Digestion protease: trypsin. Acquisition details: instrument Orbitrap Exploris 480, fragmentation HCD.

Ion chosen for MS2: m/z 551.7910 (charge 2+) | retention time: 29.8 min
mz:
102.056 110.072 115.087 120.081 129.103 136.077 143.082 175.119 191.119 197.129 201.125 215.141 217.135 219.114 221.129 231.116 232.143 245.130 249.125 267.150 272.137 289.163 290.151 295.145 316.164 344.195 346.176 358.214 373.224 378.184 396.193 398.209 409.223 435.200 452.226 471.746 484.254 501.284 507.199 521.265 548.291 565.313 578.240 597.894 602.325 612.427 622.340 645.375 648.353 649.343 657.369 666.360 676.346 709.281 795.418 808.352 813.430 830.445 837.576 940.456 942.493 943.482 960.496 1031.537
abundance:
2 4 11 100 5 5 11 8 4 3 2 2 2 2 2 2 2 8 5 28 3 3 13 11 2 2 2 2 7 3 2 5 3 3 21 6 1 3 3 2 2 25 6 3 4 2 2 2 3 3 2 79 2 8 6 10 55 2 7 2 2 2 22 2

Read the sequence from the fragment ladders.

The precursor, m/z 551.7910 with charge state 2+, has neutral mass 1101.567 Da.

From the C-terminus, the y series, with water plus one proton (19.018) as its origin:
y1 175.119: +156.101 = R
y2 289.163: +114.044 = N
y3 452.226: +163.063 = Y
y4 565.313: +113.087 = L/I
y5 666.360: +101.047 = T
y6 813.430: +147.070 = F
y7 960.496: +147.066 = F
y8 1031.537: +71.041 = A
Whole peptide (MH+) minus the last y ion: 71.04 = A

b series read N-terminus first; origin at a proton (1.007):
b2 143.082: +142.075 = perhaps A + A
b3 290.151: +147.069 = F

Assigned peptide AAFFTLYNR, theoretical mass 1101.561 Da. The ladders do not distinguish L from I.

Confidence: 0.99
Peak identities: 115.087 -> a2, 120.081 -> immonium F, 136.077 -> immonium Y, 143.082 -> b2, 175.119 -> y1, 191.119 -> int(AF-CO), 197.129 -> int(TL-H2O), 215.141 -> int(TL), 219.114 -> int(AF), 221.129 -> int(FT-CO), 231.116 -> int(FT-H2O), 249.125 -> int(FT), 267.150 -> int(FF-CO), 272.137 -> b3-H2O, 289.163 -> y2, 290.151 -> b3, 295.145 -> int(FF), 378.184 -> int(FFT-H2O), 396.193 -> int(FFT), 398.209 -> y6-H2O++, 435.200 -> y3-NH3, 452.226 -> y3, 471.746 -> y7-H2O++, 565.313 -> y4, 648.353 -> y5-H2O, 666.360 -> y5, 795.418 -> y6-H2O, 813.430 -> y6, 942.493 -> y7-H2O, 960.496 -> y7, 1031.537 -> y8
Probably co-isolated: GKYTVEFDLTQPTR [z=3] - 373.224 -> y3, 501.284 -> y4, 602.325 -> y5, 830.445 -> y7